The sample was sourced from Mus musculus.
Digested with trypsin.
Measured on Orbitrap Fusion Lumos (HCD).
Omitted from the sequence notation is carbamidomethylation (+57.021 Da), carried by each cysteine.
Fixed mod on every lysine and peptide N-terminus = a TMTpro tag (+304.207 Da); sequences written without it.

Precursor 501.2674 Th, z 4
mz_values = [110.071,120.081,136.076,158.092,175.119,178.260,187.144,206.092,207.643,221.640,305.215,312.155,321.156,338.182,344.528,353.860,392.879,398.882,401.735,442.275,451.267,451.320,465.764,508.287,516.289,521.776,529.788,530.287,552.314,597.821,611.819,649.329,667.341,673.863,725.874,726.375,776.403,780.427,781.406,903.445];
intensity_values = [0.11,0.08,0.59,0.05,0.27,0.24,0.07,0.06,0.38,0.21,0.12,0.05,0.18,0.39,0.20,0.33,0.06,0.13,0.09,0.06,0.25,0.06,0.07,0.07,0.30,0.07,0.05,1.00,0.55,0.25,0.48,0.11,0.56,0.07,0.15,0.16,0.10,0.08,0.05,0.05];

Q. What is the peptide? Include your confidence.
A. HGFRQEYLDTLYR, very high, 99%

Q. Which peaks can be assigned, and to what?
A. immonium H (110.071), immonium F (120.081), immonium Y (136.076), y1-NH3 (158.092), y1 (175.119), b1(2+) (221.640), intact tag (305.215), y2-NH3 (321.156), y2 (338.182), b6(3+) (353.860), b4(2+) (401.735), b1 (442.275), y3 (451.267), b5(2+) (465.764), b6-NH3(2+) (521.776), b6(2+) (530.287), y4 (552.314), b7(2+) (611.819), y5-H2O (649.329), y5 (667.341), b9(2+) (725.874), b9(2+) iso1 (726.375), b10(2+) (776.403), y6 (780.427)

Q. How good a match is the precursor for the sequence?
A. The deviation from the calculated m/z of 501.2671 is +0.6 ppm.

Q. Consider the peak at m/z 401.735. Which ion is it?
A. The m/z 401.735 peak is b4(2+), meaning the first 4 residues (HGFR), charge 2+.

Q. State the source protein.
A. Eukaryotic translation initiation factor 3 subunit E (Eif3e, P60229), residues 121 to 133.

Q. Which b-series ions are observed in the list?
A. b1, b4, b5, b6, b7, b9 and b10.